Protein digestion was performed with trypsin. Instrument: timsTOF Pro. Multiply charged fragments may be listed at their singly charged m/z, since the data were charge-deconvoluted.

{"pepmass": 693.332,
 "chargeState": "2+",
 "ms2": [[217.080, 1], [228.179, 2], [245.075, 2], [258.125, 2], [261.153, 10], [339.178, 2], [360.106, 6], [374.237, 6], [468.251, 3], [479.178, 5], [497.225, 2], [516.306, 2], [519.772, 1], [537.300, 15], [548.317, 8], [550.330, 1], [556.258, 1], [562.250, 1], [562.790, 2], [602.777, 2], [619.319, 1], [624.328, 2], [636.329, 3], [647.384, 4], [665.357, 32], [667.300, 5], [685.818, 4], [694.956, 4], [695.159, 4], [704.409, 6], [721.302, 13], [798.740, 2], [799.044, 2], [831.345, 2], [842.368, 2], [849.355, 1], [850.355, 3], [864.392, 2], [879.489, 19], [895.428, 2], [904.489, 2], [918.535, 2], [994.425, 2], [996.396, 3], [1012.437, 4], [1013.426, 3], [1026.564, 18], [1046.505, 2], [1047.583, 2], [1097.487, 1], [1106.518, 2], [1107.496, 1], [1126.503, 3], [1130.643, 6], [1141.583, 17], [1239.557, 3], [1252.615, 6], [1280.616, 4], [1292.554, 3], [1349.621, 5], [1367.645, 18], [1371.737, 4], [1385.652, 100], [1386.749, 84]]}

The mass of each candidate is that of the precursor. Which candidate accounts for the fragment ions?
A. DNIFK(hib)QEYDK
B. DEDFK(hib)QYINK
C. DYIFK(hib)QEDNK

B, namely DEDFK(hib)QYINK. The number of matched b and y ions is 1 for A, 13 for B and 2 for C.

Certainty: 0.90
Peaks accounted for: 261.15 y2, 374.24 y3, 537.30 y4, 665.36 y5, 879.49 y6, 1026.56 y7, 1141.58 y8, 245.08 b2, 360.11 b3, 721.30 b5, 849.36 b6, 1012.44 b7, 1239.56 b9, 562.79 y8-NH3++, 1252.62 y9-H2O, 831.35 b6-H2O, 994.43 b7-H2O, 1107.50 b8-H2O, 217.08 a2, 1385.65 p